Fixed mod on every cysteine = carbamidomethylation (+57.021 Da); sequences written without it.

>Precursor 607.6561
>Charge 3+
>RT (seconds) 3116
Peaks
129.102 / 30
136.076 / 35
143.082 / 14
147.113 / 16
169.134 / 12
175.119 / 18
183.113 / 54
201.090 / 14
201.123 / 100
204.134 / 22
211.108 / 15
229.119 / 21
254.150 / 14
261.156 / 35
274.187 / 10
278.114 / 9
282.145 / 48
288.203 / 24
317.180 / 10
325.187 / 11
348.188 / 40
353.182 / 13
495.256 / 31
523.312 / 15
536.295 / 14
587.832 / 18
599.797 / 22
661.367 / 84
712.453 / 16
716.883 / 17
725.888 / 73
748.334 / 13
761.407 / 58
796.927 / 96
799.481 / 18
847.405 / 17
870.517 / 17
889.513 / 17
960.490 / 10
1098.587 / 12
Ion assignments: {"y1-H2O": 129.102, "int AA": 143.082, "y1": 147.113, "a2": 201.123, "y2": 204.134, "b2-H2O": 211.108, "b2": 229.119, "y3": 261.156, "b3-H2O": 282.145, "y4": 348.188, "b4-H2O": 353.182, "y5": 495.256, "y10++": 523.312, "y11++": 587.832, "y12++": 661.367, "y13-H2O++": 716.883, "y13++": 725.888, "y14++": 761.407, "y15++": 796.927, "y9": 889.513}
Suggested sequence: EVAAEFERPALLFSGGK [confident]
Modifications: none; Molecular formula: C83H129N21O25; Theoretical neutral mass: 1819.9468 Da; Mass error: -0.2 ppm; Matched intensity: 68%; Bond coverage: 12 of 16; Protein: Sulfate adenylyltransferase subunit 2 (cysD, Q0RNX9); Organism: Frankia alni; Residues the ladder does not order: E1-V2, P9-L12

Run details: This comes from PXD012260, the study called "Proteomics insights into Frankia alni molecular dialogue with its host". The origin of the sample is Frankia alni ACN14a. The sample: strain: ACN14a. Cleaved with trypsin. Spectrometer: Q Exactive.